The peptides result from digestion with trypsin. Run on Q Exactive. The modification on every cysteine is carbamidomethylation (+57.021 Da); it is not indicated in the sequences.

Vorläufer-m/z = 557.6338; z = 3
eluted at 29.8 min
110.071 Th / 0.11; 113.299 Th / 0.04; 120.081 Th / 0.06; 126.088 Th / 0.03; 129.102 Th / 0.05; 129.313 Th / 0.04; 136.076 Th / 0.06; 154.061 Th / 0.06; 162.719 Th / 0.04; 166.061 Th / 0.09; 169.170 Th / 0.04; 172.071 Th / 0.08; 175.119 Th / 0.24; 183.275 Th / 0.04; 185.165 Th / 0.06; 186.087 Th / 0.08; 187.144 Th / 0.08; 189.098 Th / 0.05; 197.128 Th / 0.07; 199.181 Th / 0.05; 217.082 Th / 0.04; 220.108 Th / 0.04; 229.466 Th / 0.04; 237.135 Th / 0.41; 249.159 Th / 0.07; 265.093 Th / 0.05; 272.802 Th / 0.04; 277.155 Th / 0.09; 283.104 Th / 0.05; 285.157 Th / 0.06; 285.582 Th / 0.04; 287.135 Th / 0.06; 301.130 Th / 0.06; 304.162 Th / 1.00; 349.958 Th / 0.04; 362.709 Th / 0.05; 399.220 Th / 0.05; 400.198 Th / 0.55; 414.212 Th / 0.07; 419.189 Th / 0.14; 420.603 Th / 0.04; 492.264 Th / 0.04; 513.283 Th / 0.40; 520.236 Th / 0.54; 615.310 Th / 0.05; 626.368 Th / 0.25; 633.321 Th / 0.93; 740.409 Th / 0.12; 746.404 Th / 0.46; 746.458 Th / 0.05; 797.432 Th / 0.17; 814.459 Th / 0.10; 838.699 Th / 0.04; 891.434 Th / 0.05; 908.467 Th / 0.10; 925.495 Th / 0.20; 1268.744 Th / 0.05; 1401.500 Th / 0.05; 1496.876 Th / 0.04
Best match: VHYILNGQILTDER
Match probability: 0.99
Modified residues: none
Molecular formula: C74H119N21O23
Monoisotopic mass: 1669.8788 Da
Error: +0.5 ppm
Explained intensity: 80%
Cleavages seen: 12 of 13
Residues the ladder does not order: V1-H2
What each peak is:
ion	m/z
y1	175.119
y2	304.162
y3	419.189
y4	520.236
y5	633.321
y6	746.404
b2	237.135
b3	400.198
b4	513.283
b5	626.368
b6	740.409
b7	797.432
b7(2+)	399.220
b8	925.495
y2-17	287.135
y5-18	615.310
b8-17	908.467
internal NG	172.071
internal GQ	186.087
internal TD	217.082
internal YI-28	249.159
internal YI	277.155
internal LNG	285.157
internal HY	301.130
internal HYI	414.212
imm(H)	110.071
imm(Y)	136.076